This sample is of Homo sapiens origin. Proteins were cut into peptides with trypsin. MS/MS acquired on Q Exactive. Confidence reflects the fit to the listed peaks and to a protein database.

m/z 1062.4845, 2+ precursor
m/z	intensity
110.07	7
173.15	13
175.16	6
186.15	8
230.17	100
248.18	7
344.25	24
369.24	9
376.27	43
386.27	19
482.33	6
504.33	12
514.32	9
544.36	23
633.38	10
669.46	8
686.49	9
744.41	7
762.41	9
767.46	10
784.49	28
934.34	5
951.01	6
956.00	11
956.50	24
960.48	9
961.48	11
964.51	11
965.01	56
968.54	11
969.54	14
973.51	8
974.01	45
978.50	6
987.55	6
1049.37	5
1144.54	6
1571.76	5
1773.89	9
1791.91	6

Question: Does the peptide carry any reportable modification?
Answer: Yes. Modification entry: a TMT 6/10/11-plex tag on the N-terminus, phosphorylation on S6, phosphorylation on S8 and a TMT 6/10/11-plex tag on K13.

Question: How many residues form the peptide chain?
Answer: 13 residues.

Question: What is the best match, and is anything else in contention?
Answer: [+229.1629]-RLLGDS[+79.9663]DS[+79.9663]EEEQK[+229.1629] (99%)

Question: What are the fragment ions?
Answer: intact tag = 230.17, y1 = 376.27, b5 = 784.49, b1 = 386.27, y2 = 504.33, b7-H3PO4 = 968.54, b5-NH3 = 767.46, y3 = 633.38, y4 = 762.41, y6-H3PO4 = 960.48, b4 = 669.46, y4-H2O = 744.41, b2-NH3 = 482.33

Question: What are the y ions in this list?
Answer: y1, y2, y3 and y4.

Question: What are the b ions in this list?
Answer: b1, b4 and b5.